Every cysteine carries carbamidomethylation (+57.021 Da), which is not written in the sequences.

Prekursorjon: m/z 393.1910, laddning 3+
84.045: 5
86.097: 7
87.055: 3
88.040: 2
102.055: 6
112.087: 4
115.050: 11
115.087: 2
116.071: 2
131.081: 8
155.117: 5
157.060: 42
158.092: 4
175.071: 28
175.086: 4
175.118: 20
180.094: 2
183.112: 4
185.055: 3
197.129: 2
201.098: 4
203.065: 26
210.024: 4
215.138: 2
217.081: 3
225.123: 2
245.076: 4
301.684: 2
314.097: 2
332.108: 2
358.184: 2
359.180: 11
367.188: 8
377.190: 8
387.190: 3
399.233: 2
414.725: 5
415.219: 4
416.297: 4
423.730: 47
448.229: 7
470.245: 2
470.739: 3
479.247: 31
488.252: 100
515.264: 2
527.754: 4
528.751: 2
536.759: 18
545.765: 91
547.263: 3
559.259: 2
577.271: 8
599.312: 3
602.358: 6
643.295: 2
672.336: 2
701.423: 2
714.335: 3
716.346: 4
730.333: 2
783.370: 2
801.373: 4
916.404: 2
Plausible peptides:
1) SDELREAW(ox)R | highly likely
Mods: oxidation on W8; Bond coverage: 8 of 8; Protein match: Glucose-6-phosphate 1-dehydrogenase (G6PD, P11413); Protein positions: 455-463; Organism: Homo sapiens
Marked peaks: 84.045 -> imm(E-H2O) | 86.097 -> imm(L/I) | 88.040 -> imm(D) | 102.055 -> imm(E) | 112.087 -> imm(R-NH3) | 158.092 -> y1-NH3 | 175.071 -> a2 | 175.118 -> y1 | 185.055 -> b2-H2O | 203.065 -> b2 | 217.081 -> DE-CO internal | 245.076 -> DE internal | 314.097 -> b3-H2O | 332.108 -> b3 | 358.184 -> y5-H2O^2 | 359.180 -> y2-H2O | 367.188 -> y5^2 | 377.190 -> y2 | 387.190 -> p-H2O^3 | 399.233 -> ELR internal | 414.725 -> y6-H2O^2 | 415.219 -> y6-NH3^2 | 423.730 -> y6^2 | 448.229 -> y3 | 479.247 -> y7-H2O^2 | 488.252 -> y7^2 | 536.759 -> y8-H2O^2 | 545.765 -> y8^2 | 559.259 -> y4-H2O | 577.271 -> y4 | 716.346 -> y5-NH3 | 730.333 -> b6 | 801.373 -> b7

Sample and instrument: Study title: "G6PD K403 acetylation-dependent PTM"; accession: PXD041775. The analysed material came from Homo sapiens. The proteins were cleaved with trypsin. Instrument: Q Exactive (fragmentation by HCD).